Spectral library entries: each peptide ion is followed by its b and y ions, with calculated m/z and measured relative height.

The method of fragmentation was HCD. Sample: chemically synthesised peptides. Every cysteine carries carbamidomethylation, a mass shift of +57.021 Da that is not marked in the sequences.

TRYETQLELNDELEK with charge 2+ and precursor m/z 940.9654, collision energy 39
147.113 936 y1
276.155 395 y2
389.239 291 y3
550.262 378 b4
779.368 633 b6
892.452 306 b7
1021.495 999 b8
1363.649 916 b11

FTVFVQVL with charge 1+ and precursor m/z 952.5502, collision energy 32
132.102 144 y1
249.123 298 b2
348.192 999 b3
495.260 497 b4

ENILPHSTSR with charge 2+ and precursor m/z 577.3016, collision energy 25
175.119 13 y1
244.093 184 b2
262.151 8 y2
294.148 24 y5²⁺
342.675 127 y6²⁺
357.177 407 b3
363.199 12 y3
399.217 56 y7²⁺
450.231 46 y4
455.759 40 y8²⁺
470.261 98 b4
512.780 38 y9²⁺
567.314 6 b5
587.290 40 y5
684.342 999 y6
704.373 11 b6
791.405 6 b7
797.426 188 y7
892.452 7 b8
910.510 44 y8
979.484 5 b9

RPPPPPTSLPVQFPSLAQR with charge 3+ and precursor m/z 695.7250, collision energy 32
175.119 90 y1
176.111 38 b3²⁺
224.637 65 b4²⁺
254.161 255 b2
273.163 75 b5²⁺
303.178 24 y2
321.690 12 b6²⁺
336.195 127 y6²⁺
351.214 22 b3
372.214 11 b7²⁺
374.215 59 y3
409.730 28 y7²⁺
415.730 43 b8²⁺
448.267 15 b4
487.299 42 y4
520.798 81 b10²⁺
571.819 111 y10²⁺
574.331 101 y5
628.362 18 y11²⁺
634.362 23 b12²⁺
642.372 10 b6
671.383 999 y6
707.896 44 b13²⁺
743.420 49 b7
818.452 500 y7
819.454 210 y15²⁺
830.452 315 b8
943.536 619 b9
946.510 441 y8
1045.579 168 y9
1139.657 74 b11
1142.632 544 y10
1267.716 47 b12
1414.784 31 b13